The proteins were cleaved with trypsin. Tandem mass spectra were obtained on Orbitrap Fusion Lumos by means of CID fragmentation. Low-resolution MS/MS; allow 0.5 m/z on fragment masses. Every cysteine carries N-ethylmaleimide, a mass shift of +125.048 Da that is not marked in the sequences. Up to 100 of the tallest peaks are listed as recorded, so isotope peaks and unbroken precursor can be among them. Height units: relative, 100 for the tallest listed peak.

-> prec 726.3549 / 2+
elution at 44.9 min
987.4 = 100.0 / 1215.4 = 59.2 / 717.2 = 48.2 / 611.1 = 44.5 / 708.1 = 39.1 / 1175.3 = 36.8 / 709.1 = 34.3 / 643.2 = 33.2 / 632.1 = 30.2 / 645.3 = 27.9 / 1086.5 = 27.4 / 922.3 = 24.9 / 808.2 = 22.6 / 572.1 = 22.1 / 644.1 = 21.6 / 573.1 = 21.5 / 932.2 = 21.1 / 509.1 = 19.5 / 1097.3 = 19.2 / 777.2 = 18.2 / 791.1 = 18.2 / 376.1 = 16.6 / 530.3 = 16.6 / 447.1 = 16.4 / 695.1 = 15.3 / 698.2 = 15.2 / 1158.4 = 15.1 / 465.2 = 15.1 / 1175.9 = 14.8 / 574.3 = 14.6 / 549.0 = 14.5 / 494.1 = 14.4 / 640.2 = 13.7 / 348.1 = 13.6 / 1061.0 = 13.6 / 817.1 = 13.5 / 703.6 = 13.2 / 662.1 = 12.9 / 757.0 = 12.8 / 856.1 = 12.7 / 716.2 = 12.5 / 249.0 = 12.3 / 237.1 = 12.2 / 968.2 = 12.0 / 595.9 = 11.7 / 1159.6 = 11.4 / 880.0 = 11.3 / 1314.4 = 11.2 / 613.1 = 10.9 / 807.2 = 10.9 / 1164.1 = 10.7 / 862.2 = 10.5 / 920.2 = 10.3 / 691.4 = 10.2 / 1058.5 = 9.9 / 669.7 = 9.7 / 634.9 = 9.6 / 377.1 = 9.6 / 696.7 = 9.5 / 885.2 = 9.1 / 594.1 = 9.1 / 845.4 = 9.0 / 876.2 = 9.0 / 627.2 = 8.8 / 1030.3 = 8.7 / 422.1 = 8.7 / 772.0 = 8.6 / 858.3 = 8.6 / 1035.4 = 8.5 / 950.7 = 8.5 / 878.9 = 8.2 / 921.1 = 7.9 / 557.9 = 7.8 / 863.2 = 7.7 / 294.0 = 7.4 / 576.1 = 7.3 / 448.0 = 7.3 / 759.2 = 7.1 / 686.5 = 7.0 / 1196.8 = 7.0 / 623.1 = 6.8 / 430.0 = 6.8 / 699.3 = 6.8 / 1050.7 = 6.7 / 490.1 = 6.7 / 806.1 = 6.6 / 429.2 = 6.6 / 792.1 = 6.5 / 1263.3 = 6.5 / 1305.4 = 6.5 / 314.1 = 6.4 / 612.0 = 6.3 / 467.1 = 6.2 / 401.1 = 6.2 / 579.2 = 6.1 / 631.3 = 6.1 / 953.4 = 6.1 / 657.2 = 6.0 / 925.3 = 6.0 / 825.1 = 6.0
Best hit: HVEVMVYGDGAFK
Estimated confidence: 0.99
Modifications: none
Elemental formula: C66H98N16O19S
Precursor mass error: +2.6 ppm
Backbone bonds with an ion: 9 of 12
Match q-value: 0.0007
Residues whose order the peaks leave open: M5-V6, G8-D9, G10-A11
Fragment assignments: {"294.0": "y2", "422.1": "y4", "594.1": "y6", "987.4": "y9", "494.1": "y9^2+", "1086.5": "y10", "1215.4": "y11", "1314.4": "y12", "237.1": "b2", "465.2": "b4", "695.1": "b6", "858.3": "b7", "1030.3": "b9", "1158.4": "b11", "1305.4": "b12", "576.1": "y6-H2O", "447.1": "b4-H2O", "348.1": "b3-H2O or y3-NH3", "717.2": "precursor-H2O^2+"}